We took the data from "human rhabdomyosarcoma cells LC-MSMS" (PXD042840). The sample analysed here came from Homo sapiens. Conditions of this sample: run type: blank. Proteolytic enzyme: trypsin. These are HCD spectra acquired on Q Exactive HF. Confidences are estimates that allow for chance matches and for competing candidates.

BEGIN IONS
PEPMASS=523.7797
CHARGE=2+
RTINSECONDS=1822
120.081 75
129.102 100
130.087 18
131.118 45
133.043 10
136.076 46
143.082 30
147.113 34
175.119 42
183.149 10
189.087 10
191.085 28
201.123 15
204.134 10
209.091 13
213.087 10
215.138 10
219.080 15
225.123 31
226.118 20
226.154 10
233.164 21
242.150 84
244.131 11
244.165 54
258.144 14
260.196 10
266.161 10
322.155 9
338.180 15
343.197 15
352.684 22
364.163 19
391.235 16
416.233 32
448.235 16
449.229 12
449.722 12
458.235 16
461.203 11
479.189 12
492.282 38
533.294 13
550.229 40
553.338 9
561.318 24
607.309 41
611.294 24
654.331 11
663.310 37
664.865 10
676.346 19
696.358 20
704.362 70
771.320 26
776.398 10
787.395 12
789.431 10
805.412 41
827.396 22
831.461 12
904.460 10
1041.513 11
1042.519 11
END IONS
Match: LQTPN(deam)TFPK (prob. 0.99)
Modified residues: deamidation on N5
Monoisotopic mass: 1045.5444 Da
Precursor error: +0.4 ppm
Cleavages seen: 7 of 8
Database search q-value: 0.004
Protein match: Nucleolar and coiled-body phosphoprotein 1 (NOLC1, Q14978)
Protein positions: 605-613
Precursor neutral mass: 1045.545 Da
Annotated peaks:
y1-H2O 129.102
b2 242.150
imm F 120.081
y6 704.362
y2 244.165
y7 805.412
y5 607.309
y4 492.282
y1 147.113
b2-NH3 225.123
y6^2 352.684
y1-NH3 130.087
y8-H2O^2 458.235
y3 391.235
b3 343.197
y7-H2O 787.395
internal PN(deam)TF 461.203
y2-H2O 226.154